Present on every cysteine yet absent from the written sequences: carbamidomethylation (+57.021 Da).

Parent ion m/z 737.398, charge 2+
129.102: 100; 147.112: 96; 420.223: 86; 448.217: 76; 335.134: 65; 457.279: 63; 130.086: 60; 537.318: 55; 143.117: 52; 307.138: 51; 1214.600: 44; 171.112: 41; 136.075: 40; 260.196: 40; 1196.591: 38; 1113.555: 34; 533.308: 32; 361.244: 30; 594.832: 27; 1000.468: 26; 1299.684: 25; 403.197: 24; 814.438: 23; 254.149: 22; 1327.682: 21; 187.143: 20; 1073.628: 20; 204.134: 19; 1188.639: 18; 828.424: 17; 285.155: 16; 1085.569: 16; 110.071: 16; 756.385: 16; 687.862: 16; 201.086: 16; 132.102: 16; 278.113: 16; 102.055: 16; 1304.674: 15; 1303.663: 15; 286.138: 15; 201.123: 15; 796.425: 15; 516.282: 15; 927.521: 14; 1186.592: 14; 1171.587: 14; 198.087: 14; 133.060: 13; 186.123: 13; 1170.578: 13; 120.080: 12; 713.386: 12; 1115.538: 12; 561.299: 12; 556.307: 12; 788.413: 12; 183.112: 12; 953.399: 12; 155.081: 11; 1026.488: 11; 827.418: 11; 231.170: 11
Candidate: VADN(+0.98)SGAREVLTIK (confidence 99%)
Formula: C62H108N18O23 | Calculated monoisotopic mass: 1472.7835 Da | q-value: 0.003 | Source protein: Large ribosomal subunit protein uL14 (rplN, P12875) | Protein positions: 10-23 | Species: Bacillus subtilis | Observed mass: 1472.781 Da
Annotation:
mz,ion
129.102,y(1)-H2O
147.112,y(1)
130.086,y(1)-NH3
537.318,y(10)^2
143.117,a(2)
1214.600,b(12)
171.112,b(2)
260.196,y(2)
1196.591,b(12)-H2O
1113.555,b(11)
361.244,y(3)
594.832,y(11)^2
1000.468,b(10)
1299.684,a(13)
1327.682,b(13)
1073.628,y(10)
687.862,y(13)^2
102.055,imm. E
286.138,b(3)

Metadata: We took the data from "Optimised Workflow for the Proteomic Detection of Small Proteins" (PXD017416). Taxon: Bacillus subtilis subsp. subtilis str. 168. Sample details: strain: 168 trp+; material: cells (intracellular proteins); extract: Lys-C digest; method: Q Exactive, HCD. MS/MS fragmentation: HCD.